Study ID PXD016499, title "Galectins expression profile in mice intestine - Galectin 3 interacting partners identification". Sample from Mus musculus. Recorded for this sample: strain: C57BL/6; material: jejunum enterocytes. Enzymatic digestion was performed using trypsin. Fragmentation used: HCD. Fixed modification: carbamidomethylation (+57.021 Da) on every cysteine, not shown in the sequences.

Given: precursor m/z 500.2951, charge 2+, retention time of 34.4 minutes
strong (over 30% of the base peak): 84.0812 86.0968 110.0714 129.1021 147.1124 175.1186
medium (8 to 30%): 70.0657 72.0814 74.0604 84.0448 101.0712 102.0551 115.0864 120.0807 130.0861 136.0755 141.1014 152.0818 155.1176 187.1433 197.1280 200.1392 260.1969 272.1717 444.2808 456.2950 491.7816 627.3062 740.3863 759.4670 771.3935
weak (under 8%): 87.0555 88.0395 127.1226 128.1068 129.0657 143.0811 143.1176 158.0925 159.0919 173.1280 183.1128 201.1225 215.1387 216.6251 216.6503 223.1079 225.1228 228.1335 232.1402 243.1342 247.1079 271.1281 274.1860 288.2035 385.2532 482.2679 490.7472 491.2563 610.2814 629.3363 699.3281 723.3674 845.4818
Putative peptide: (+26.02)-KATADNLIK
Confidence: long shot
Ions assigned:
imm. T 74.0604
imm. K-NH3 84.0812
imm. L/I 86.0968
imm. N 87.0555
imm. D 88.0395
a1 127.1226
y1-H2O 129.1021
y1-NH3 130.0861
y1 147.1124
b1 155.1176
y2 260.1969
precursor-NH3^2 491.7816
b6-NH3 610.2814
b6 627.3062
b7-NH3 723.3674
b7 740.3863
y8 845.4818